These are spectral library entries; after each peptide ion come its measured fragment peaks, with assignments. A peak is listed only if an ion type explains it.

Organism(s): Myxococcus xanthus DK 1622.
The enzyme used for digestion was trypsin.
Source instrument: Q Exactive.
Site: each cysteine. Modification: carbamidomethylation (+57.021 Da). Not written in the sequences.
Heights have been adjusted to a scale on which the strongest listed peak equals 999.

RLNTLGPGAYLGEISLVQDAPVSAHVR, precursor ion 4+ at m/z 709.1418
201.1236 [195] int. IS
212.1030 [78] int. GPG
228.1347 [110] int. LN
244.0918 [91] int. QD
274.1867 [80] y2
300.1556 [213] int. LGE
300.1920 [82] int. SLV
343.1616 [94] int. VQD
383.2218 [118] y7++
387.1868 [113] int. GEIS
405.2354 [269] b8++
411.2466 [127] y3
440.7540 [277] b9++
485.2832 [109] b4
522.2855 [95] b10++
531.2806 [97] y10-H2O++
531.7748 [122] y10-NH3++
540.2845 [94] y10++
569.3167 [238] y5
589.8173 [115] y11++
598.3686 [261] b5
655.3890 [425] b6
689.8770 [127] y13++
690.3762 [133] y13++ M+1
765.4366 [999] y7
809.4642 [316] b8
836.4738 [476] y8
839.4500 [235] y16++
852.5087 [156] a9
880.5002 [843] b9
934.4681 [82] y9-NH3
951.5000 [512] y9
1015.5696 [190] a10
1043.5632 [694] b10
1062.5294 [116] y10-NH3
1079.5591 [670] y10
1156.6458 [91] b11
1178.6282 [291] y11
1291.7133 [85] y12
1342.7078 [147] b13
1378.7458 [109] y13
Match confidence: 99%

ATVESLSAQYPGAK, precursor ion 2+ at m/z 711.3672
101.0715 [43] imm Q
102.0556 [51] imm E
129.1026 [75] y1-H2O
130.0862 [34] y1-NH3
136.0756 [54] imm Y
145.0972 [93] a2
147.1128 [58] y1
155.0813 [105] b2-H2O
173.0920 [191] b2
201.1234 [203] y2-NH3
218.1496 [36] y2
226.1195 [52] int. PGA
229.1183 [173] int. VE
254.1497 [475] b3-H2O
272.1603 [73] b3
275.1712 [60] y3
287.1356 [48] int. SAQ
298.1392 [68] int. VES-H2O
312.1541 [43] int. TVE-H2O
316.1501 [82] int. VES
330.1634 [45] int. TVE
354.2141 [56] y4-H2O
355.1984 [39] y4-NH3
372.2240 [999] y4
383.1929 [39] b4-H2O
401.2026 [57] b4
450.1979 [35] int. SAQY
470.2231 [70] b5-H2O
488.2343 [36] b5
535.2880 [257] y5
583.3070 [35] b6-H2O
646.3221 [45] y6-NH3
663.3441 [94] y6
734.3823 [180] y7
821.4140 [543] y8
934.4996 [167] y9
1021.5295 [366] y10
1132.5660 [40] y11-H2O
1150.5746 [216] y11
Match confidence: 99%